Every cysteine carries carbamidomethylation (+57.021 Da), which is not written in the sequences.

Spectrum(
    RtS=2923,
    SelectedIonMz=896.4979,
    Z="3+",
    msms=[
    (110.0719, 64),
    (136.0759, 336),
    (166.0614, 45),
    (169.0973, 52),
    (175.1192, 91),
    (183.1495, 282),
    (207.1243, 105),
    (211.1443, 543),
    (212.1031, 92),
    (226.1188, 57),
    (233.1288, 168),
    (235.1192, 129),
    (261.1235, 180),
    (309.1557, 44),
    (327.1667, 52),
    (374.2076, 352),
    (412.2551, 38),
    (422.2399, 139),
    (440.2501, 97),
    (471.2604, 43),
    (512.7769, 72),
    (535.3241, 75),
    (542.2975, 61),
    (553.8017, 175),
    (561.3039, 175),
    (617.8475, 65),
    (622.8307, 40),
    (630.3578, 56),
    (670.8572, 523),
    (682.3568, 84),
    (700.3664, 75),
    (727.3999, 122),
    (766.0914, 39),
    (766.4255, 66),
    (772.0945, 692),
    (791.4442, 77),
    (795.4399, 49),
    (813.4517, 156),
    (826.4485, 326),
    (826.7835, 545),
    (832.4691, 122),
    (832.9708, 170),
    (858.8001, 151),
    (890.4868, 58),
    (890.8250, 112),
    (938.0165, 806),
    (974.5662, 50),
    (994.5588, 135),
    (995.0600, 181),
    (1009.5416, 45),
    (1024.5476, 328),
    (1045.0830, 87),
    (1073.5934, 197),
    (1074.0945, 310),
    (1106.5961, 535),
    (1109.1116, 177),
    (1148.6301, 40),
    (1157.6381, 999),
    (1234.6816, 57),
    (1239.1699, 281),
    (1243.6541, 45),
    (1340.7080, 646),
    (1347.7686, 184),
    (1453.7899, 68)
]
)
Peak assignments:
110.0719	imm. H
136.0759	imm. Y
169.0973	PA internal
175.1192	y1
183.1495	a2
207.1243	PH-28 internal
211.1443	b2
212.1031	PN internal
226.1188	PAG internal
233.1288	PY-28 internal
235.1192	PH internal
261.1235	PY internal
309.1557	PNP internal
327.1667	PAGT internal
374.2076	b3
422.2399	LPNP internal
440.2501	PAGTL internal
471.2604	b4
535.3241	PNPLL internal
542.2975	b5
553.8017	y9^2
630.3578	y5
670.8572	y11^2
682.3568	b7-18
700.3664	b7
727.3999	y12^2
772.0945	y21^3
791.4442	b15^2
795.4399	b8-18
813.4517	b8
826.4485	y22^3
826.7835	y22^3 M+1
832.4691	y14^2
832.9708	y14^2 M+1
858.8001	y23^3
890.4868	precursor-18^3
890.8250	precursor-17^3
938.0165	y16^2
994.5588	y17^2
995.0600	y17^2 M+1
1009.5416	y8
1024.5476	b10
1045.0830	y18^2
1073.5934	y19^2
1074.0945	y19^2 M+1
1106.5961	y9
1109.1116	y20^2
1148.6301	y21-18^2
1157.6381	y21^2
1234.6816	b12
1239.1699	y22^2
1243.6541	y10
1340.7080	y11
1347.7686	b13
1453.7899	y12
Candidate peptides:
  IPYPAGTLPNPLLPHPLHENEVLR, moderate
  PIYPAGTLPNPLLPHPLHENEVLR, very weak
These differ by one swap of neighbours.

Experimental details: Sample: Homo sapiens. Protein cleavage by trypsin. Tandem mass spectra were obtained by HCD.